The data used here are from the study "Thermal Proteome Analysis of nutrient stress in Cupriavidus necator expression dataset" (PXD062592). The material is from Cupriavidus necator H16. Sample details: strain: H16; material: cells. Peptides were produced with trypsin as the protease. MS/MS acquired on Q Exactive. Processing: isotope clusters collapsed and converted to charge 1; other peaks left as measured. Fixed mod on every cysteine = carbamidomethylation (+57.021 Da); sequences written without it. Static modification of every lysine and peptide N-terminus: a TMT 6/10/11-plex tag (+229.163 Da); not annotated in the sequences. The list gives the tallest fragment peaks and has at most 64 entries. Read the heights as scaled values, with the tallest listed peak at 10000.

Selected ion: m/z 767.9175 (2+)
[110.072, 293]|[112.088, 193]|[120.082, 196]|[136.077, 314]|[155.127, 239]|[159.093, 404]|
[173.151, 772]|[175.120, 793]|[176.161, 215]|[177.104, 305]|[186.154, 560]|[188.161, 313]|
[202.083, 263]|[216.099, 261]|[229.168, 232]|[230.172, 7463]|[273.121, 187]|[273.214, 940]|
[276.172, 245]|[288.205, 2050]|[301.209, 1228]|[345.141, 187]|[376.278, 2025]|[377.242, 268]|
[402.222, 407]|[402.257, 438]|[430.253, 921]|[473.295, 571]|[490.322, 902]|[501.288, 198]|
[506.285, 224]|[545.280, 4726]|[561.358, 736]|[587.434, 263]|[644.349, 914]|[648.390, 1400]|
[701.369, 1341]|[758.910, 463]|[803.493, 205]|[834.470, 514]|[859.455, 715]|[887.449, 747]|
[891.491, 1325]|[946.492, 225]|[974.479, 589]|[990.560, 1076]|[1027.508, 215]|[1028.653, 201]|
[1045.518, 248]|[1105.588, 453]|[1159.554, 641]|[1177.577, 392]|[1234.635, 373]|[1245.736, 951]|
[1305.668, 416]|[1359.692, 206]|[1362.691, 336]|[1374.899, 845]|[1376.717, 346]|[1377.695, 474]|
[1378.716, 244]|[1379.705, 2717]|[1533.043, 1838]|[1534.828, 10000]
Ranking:
1) AEDVGWSANK, 0.99
PTMs: only the fixed ones
Calculated monoisotopic mass: 1533.8193 Da
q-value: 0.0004
From protein: 2-isopropylmalate synthase (leuA, Q0KCT8)
Precursor neutral mass: 1533.820 Da
Order not shown by the fragments: none
Annotation:
[110.072, 293] [?]|[112.088, 193] [?]|[120.082, 196] [?]|[136.077, 314] [?]|[155.127, 239] [?]|[159.093, 404] [imm. W]|
[173.151, 772] [?]|[175.120, 793] [?]|[176.161, 215] [?]|[177.104, 305] [?]|[186.154, 560] [?]|[188.161, 313] [?]|
[202.083, 263] [?]|[216.099, 261] [?]|[229.168, 232] [?]|[230.172, 7463] [cleaved tag]|[273.121, 187] [internal SAN]|[273.214, 940] [a1]|
[276.172, 245] [?]|[288.205, 2050] [?]|[301.209, 1228] [b1]|[345.141, 187] [?]|[376.278, 2025] [y1]|[377.242, 268] [?]|
[402.222, 407] [?]|[402.257, 438] [a2]|[430.253, 921] [b2]|[473.295, 571] [y2-NH3]|[490.322, 902] [y2]|[501.288, 198] [?]|
[506.285, 224] [?]|[545.280, 4726] [b3]|[561.358, 736] [y3]|[587.434, 263] [?]|[644.349, 914] [b4]|[648.390, 1400] [y4]|
[701.369, 1341] [b5]|[758.910, 463] [precursor-H2O++]|[803.493, 205] [?]|[834.470, 514] [y5]|[859.455, 715] [a6]|[887.449, 747] [b6]|
[891.491, 1325] [y6]|[946.492, 225] [a7]|[974.479, 589] [b7]|[990.560, 1076] [y7]|[1027.508, 215] [b8-H2O]|[1028.653, 201] [?]|
[1045.518, 248] [b8]|[1105.588, 453] [y8]|[1159.554, 641] [b9]|[1177.577, 392] [?]|[1234.635, 373] [y9]|[1245.736, 951] [?]|
[1305.668, 416] [?]|[1359.692, 206] [?]|[1362.691, 336] [?]|[1374.899, 845] [?]|[1376.717, 346] [?]|[1377.695, 474] [?]|
[1378.716, 244] [?]|[1379.705, 2717] [?]|[1533.043, 1838] [?]|[1534.828, 10000] [precursor]